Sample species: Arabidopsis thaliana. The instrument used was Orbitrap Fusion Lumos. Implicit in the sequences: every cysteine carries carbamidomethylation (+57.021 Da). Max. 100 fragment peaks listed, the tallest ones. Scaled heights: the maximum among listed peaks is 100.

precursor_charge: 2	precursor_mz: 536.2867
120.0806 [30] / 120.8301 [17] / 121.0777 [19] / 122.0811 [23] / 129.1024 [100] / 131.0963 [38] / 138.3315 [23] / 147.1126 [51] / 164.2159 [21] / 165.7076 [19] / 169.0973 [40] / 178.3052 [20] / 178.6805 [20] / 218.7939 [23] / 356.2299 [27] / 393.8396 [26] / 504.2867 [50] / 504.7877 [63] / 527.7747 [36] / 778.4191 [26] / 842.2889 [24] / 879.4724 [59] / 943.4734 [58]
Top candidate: KGAVQFFM[Oxidation]K 99%
Mass error: +0.5 ppm
Matched intensity: 66%
Protein's organism: Arabidopsis thaliana
Precursor neutral mass: 1070.559 Da
Fragment annotation: F immonium = 120.0806; y1-H2O = 129.1024; y1 = 147.1126; b2-NH3 = 169.0973; b4 = 356.2299; precursor-CH4SO²⁺ = 504.2867; precursor-CH4SO²⁺ 13C = 504.7877; precursor-NH3²⁺ = 527.7747; b7 = 778.4191; y8-CH4SO = 879.4724; y8 = 943.4734